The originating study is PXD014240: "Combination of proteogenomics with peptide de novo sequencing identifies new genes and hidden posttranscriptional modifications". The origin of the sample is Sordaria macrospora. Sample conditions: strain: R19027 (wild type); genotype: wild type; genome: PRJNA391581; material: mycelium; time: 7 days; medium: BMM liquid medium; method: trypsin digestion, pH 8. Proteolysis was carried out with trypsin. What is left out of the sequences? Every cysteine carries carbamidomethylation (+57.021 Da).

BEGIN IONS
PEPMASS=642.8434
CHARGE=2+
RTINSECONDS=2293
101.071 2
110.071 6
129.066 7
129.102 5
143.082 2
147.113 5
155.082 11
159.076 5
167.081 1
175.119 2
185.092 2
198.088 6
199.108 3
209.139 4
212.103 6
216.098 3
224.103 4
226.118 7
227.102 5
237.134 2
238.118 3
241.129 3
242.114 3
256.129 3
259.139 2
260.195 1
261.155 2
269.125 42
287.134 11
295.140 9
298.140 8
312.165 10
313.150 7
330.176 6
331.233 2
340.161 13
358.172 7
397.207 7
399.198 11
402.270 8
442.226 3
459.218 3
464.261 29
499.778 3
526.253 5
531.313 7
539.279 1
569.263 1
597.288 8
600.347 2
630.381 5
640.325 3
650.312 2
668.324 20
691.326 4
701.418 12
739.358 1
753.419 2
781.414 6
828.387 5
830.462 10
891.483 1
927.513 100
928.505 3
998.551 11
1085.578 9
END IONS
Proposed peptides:
#1 AGASAPEAVEAAIK (confidence 0.99)
Molecular formula: C55H93N15O20; Monoisotopic mass: 1283.6721 Da; Error: +0.1 ppm; Cleavages seen: 12 of 13; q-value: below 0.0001; Protein match: Asparaginase (SMACR_02440, A0A8S8ZSA7); Residues the ladder does not order: A1-G2
Interpreted peaks:
101.071 → a2
129.066 → b2
129.102 → y1-H2O
143.082 → internal AA
147.113 → y1
159.076 → internal AS
198.088 → internal GAS-H2O
199.108 → internal PE-CO
216.098 → internal GAS
227.102 → internal PE
238.118 → internal SAP-H2O
256.129 → internal SAP
259.139 → a4
260.195 → y2
269.125 → b4-H2O
287.134 → b4
298.140 → internal APE
330.176 → a5
331.233 → y3
340.161 → b5-H2O
358.172 → b5
397.207 → internal PEAV
402.270 → y4
464.261 → y9^2
499.778 → y10^2
526.253 → internal PEAVE
531.313 → y5
597.288 → internal PEAVEA
630.381 → y6
701.418 → y7
830.462 → y8
927.513 → y9
998.551 → y10
1085.578 → y11